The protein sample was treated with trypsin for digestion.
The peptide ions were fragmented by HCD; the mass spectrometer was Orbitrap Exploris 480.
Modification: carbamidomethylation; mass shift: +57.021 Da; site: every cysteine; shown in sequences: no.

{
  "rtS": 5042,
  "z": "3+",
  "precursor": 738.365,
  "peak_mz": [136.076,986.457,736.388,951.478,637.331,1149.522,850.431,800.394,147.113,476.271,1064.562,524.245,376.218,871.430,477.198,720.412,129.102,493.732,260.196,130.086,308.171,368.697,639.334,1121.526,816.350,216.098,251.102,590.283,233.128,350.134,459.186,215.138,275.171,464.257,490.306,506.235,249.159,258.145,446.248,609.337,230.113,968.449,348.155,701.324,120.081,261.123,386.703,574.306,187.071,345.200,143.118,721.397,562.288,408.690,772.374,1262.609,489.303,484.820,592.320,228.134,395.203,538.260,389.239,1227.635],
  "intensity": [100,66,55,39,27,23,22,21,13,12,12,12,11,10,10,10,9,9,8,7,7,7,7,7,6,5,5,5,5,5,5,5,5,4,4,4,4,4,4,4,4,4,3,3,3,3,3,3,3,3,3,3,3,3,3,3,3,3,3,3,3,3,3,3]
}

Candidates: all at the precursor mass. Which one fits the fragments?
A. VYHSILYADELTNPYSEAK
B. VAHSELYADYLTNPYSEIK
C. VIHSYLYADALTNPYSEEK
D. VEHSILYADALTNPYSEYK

B, which is VAHSELYADYLTNPYSEIK.

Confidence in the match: very high, 99%
Annotated peaks:
y1-H2O 129.10
y1-NH3 130.09
immonium Y 136.08
a2 143.12
y1 147.11
int(AD) 187.07
int(LT) 215.14
int(TN) 216.10
int(PY-CO) 233.13
int(YS) 251.10
y2 260.20
int(PY) 261.12
b3 308.17
int(PYS) 348.16
int(YAD) 350.13
y6 2+ 368.70
y3 389.24
b4 395.20
y4 476.27
int(PYSE) 477.20
b9 2+ 493.73
b5-H2O 506.24
b5 524.25
int(PYSEI) 590.28
a6 609.34
b6 637.33
y5 639.33
y6 736.39
b7 800.39
y7 850.43
b8 871.43
y8 951.48
b9-H2O 968.45
b9 986.46
y9 1064.56
a10 1121.53
b10 1149.52
y10 1227.64
b11 1262.61